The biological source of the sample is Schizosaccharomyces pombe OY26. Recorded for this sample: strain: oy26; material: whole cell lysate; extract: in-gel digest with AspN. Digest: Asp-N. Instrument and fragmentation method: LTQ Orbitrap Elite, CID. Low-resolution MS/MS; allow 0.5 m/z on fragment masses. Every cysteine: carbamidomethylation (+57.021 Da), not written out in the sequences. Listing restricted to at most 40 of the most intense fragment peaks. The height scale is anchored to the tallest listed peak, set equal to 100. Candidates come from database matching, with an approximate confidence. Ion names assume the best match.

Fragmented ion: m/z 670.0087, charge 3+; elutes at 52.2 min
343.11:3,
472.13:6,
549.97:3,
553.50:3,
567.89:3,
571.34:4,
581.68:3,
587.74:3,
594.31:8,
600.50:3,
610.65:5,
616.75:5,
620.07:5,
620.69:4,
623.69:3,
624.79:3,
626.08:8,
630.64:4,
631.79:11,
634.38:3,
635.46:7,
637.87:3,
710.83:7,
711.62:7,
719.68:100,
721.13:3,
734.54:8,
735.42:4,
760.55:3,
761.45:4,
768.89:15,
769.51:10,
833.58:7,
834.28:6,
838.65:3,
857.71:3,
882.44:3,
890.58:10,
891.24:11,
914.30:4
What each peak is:
ion	m/z
b3	343.11
b4	472.13
b5	571.34
y17³⁺	594.31
y18³⁺	631.79
y12²⁺	635.46
b11²⁺	637.87
y14²⁺	719.68
y8	734.54
y8+i	735.42
y15²⁺	768.89
y16²⁺	833.58
y17²⁺	890.58
First choice: DLNEVPARQNHGFARAAAA
Probability: 90%
Error: +0.4 ppm | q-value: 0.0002 | From protein: Importin subunit beta-1 (kap95, O13864) | Residues: 302-320 | Protein's organism: Schizosaccharomyces pombe | Measured neutral mass: 2007.004 Da | Residues the ladder does not order: P6-A7, R8-H11, G12-A19